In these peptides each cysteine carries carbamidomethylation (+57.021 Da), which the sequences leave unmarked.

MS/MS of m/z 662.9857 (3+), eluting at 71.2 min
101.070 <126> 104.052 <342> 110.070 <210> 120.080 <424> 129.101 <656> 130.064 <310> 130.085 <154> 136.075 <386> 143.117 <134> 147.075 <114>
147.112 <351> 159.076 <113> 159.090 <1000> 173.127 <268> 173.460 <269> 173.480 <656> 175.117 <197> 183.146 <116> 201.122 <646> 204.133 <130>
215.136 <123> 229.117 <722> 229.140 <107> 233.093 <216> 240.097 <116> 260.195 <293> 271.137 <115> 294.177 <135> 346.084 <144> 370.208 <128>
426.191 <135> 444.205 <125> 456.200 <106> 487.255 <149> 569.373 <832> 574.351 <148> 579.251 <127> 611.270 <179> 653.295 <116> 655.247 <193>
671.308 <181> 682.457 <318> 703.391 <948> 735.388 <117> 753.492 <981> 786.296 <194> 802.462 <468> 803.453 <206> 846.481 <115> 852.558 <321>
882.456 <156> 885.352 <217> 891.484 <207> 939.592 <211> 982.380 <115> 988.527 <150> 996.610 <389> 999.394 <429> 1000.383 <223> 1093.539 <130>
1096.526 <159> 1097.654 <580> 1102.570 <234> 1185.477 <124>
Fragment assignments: y1 +K (147.11), y2 +I (260.20), y5 +QSV (574.35), y6 +E (703.39), y7 +V (802.46), y8 +W (988.53), y9 +N (1102.57), y12++ +HMV (735.39), b5 (655.25), b6 +M (786.30), b7 +V (885.35), b8 +N (999.39), b9 +W (1185.48), y1-H2O (129.10), y1-NH3 (130.09), y4-NH3++ (215.14), b8-NH3 (982.38), a2 (233.09), int(VEQS) (444.21), immonium Q (101.07), immonium M (104.05), immonium H (110.07), immonium W (159.09)
First choice: MEQEHMVNWVEQSVIK
Estimated confidence: very strong, 99%
Competing matches: none found
Theoretical neutral mass: 1985.9339 Da; Precursor mass error: +0.7 ppm; Matched intensity: 39%; Residues the ladder does not order: M1-E4, Q12-V14
Likely interfering peptide: VETGSVALPAIIR (2+), giving y1 (175.12), b2 (229.12), y5 (569.37), y6 (682.46), y7 (753.49), y8 (852.56), y9 (939.59), y10 (996.61), y11 (1097.65)

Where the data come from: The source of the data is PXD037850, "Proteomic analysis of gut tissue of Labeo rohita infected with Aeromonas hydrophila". Organism(s): Labeo rohita. Experimental condition: material: intestine tissue; treatment: vehicle (PBS injection); time: 48 hours post infection. Cleavage enzyme: trypsin. Tandem mass spectra were obtained on Orbitrap Fusion by means of HCD fragmentation.